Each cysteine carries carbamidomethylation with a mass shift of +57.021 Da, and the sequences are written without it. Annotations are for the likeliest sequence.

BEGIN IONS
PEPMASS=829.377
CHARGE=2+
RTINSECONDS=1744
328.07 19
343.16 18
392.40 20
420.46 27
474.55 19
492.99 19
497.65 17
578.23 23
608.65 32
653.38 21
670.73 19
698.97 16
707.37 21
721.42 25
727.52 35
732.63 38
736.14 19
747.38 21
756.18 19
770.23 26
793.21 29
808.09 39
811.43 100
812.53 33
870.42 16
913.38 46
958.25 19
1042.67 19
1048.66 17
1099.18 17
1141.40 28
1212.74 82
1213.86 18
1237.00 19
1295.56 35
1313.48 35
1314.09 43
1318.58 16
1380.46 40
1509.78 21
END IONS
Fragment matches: 913.38 y8; 1048.66 b11; 1141.40 y10; 1212.74 y11; 1213.86 y11 isotope; 1313.48 y12; 1380.46 b14
ID: SASVTADLTSDSNMMK
Confidence: 0.90
Modified residues: none
Molecular formula: C65H112N18O28S2
Theoretical neutral mass: 1656.7335 Da
Cleavages seen: 6 of 15
Protein match: Capsid protein (CLNEO_07230, A0A136WGA8)
Residues: 19-34
Species: Anaerotignum neopropionicum
Measured neutral mass: 1656.739 Da
Stretches of unproven order: S1-V4, D7-L8, T9-D11, S12-M14, M15-K16

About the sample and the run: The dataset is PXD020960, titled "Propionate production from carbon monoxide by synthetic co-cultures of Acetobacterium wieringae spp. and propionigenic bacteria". Species listed for the study: Acetobacterium wieringae and Anaerotignum neopropionicum DSM 3847. Experimental condition: strain: Acetobacterium wieringae strain JM + Anaerotignum neopropionicum DSM 3847; material: cell pellet; treatment: carbon monoxide with 20 mM acetate; medium: basal medium with 1 mM formate, 0.1 g/L yeast extract, 20 mM acetate, CO/N2/CO2 (50:30:20) headspace; time: day 15; extract: SDS lysate, in-gel trypsin digest; fraction: gel slice 3. Digestion: trypsin. Instrument: LTQ Orbitrap, CID. Expect fragment mass errors of up to 0.5 m/z.